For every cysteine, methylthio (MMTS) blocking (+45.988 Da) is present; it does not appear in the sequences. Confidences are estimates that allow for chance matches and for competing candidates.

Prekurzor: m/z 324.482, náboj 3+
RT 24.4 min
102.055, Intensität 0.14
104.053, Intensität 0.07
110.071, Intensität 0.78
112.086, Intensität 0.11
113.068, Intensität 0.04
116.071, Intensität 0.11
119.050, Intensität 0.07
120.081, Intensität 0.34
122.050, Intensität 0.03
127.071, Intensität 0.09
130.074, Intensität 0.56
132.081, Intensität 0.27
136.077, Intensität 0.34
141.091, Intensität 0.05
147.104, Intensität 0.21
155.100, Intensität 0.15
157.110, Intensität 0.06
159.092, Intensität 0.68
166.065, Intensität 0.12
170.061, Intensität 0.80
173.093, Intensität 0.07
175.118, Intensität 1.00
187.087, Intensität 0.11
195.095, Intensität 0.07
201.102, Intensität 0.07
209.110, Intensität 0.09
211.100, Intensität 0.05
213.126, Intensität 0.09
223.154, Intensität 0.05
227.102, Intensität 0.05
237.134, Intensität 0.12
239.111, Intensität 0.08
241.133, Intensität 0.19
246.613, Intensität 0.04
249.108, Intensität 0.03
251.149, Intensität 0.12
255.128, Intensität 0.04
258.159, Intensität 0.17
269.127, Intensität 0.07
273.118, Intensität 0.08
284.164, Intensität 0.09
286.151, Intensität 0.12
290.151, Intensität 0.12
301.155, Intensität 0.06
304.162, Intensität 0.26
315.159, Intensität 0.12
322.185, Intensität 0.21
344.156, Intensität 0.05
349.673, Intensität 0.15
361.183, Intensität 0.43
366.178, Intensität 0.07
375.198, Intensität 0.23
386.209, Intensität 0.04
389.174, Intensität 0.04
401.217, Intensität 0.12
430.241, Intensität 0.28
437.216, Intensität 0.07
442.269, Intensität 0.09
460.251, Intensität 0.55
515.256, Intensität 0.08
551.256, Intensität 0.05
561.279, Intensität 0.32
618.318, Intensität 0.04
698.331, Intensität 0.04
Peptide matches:
  DGTHWAER (99%)
Modified residues: none
Molecular formula: C41H58N14O14
Theoretical neutral mass: 970.4257 Da
Intensity explained: 35%
Precursor neutral mass: 970.424 Da
Stretches of unproven order: D1-T3
Annotated peaks: 175.118 [y1+]; 304.162 [y2+]; 375.198 [y3+]; 561.279 [y4+]; 698.331 [y5+]; 349.673 [y5++]; 157.110 [y1-H2O+]; 286.151 [y2-H2O+]; 102.055 [immonium E]; 110.071 [immonium H]; 112.086 [immonium R-NH3]; 159.092 [immonium W]

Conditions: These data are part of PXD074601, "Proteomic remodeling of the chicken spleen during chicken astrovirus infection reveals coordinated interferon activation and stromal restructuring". The specimen is from Gallus gallus. Experimental condition: strain: specific-pathogen-free White Leghorn; material: spleen; time: 4 days post-infection. The peptides come from proteins digested with trypsin. The instrument used was Q Exactive.